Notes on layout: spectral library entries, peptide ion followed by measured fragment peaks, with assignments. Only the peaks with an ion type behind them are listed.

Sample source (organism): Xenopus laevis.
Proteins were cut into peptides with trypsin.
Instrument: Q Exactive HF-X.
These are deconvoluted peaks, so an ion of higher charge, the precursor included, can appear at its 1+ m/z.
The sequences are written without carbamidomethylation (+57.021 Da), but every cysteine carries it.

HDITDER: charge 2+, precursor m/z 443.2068
Peak: 102.055 / 18 E immonium
Peak: 110.072 / 999 H immonium
Peak: 112.087 / 15 R-17 immonium
Peak: 158.093 / 28 y1-17
Peak: 175.119 / 202 y1
Peak: 197.129 / 17 internal IT-18
Peak: 201.124 / 22 internal DI-28
Peak: 215.139 / 15 internal IT
Peak: 225.099 / 22 a2
Peak: 229.118 / 25 internal DI
Peak: 235.083 / 32 b2-18
Peak: 253.093 / 436 b2
Peak: 286.151 / 17 y2-18
Peak: 287.135 / 26 y2-17
Peak: 304.162 / 669 y2
Peak: 348.167 / 80 b3-18
Peak: 366.178 / 48 b3
Peak: 402.163 / 14 y3-17
Peak: 419.190 / 14 y3
Peak: 434.204 / 10 prec-18^2
Peak: 449.216 / 12 b4-18
Peak: 503.209 / 23 y4-17
Peak: 520.237 / 77 y4
Peak: 564.241 / 32 b5-18
Peak: 582.252 / 130 b5
Peak: 633.321 / 302 y5
Peak: 731.323 / 14 y6-17
Peak: 748.348 / 553 y6
Peak: 885.406 / 188 prec
Certainty: 0.99